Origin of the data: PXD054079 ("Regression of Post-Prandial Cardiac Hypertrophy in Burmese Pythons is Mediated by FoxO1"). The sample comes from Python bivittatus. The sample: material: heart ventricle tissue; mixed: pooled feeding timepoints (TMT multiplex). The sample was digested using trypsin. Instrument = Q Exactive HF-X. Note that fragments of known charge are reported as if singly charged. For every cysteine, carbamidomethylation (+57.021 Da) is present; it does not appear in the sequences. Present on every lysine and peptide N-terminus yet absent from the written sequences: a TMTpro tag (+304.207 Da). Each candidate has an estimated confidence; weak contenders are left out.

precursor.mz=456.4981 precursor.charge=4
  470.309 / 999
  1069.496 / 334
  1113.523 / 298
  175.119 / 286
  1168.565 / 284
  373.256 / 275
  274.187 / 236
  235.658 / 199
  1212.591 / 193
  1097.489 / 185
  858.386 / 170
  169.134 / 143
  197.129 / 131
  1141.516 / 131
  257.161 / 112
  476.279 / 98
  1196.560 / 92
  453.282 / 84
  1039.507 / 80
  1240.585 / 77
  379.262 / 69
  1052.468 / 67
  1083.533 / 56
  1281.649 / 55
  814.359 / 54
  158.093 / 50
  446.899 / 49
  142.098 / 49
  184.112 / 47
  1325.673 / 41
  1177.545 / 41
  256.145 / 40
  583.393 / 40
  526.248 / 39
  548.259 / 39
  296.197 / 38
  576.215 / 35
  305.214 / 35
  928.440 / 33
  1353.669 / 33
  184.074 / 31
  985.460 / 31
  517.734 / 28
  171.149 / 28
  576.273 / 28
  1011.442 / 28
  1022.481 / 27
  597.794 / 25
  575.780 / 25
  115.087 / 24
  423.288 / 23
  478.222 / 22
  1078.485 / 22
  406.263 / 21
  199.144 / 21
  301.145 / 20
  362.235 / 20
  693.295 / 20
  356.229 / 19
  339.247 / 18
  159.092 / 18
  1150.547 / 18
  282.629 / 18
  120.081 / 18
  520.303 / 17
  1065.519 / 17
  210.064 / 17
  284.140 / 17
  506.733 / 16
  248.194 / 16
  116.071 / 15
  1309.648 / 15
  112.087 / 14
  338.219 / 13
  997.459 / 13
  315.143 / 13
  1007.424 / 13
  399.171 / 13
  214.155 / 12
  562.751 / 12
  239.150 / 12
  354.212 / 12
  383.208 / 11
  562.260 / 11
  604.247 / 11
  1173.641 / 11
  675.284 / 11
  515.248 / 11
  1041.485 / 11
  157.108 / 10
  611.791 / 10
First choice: TNEGQPWVLPVVR + an aluminium ion in place of three protons (+23.958 Da) (site open)
Reliability: 0.90
From protein: Aspartate aminotransferase (GOT1, A0A9F2N4W2)
Location: 45-57
Neutral mass: 1821.963 Da
Fragment assignments:
175.119: y1 +R
274.187: y2 +V
373.256: y3 +V
470.309: y4 +P
235.658: y4^2
583.393: y5 +L
406.263: b1 +T
520.303: b2 +N
858.386: b5 +E(+23.96)GQ
1141.516: b7 +PW
1240.585: b8 +V
1353.669: b9 +L
157.108: y1-H2O
158.093: y1-NH3
257.161: y2-NH3
356.229: y3-NH3
453.282: y4-NH3
1113.523: a7
1212.591: a8
1325.673: a9
169.134: PV-CO internal
171.149: VV-CO internal
197.129: PV internal
199.144: VV internal
256.145: PW-CO internal
284.140: PW internal
296.197: PVV internal
383.208: PWV internal
112.087: imm. R-NH3
159.092: imm. W
305.214: intact tag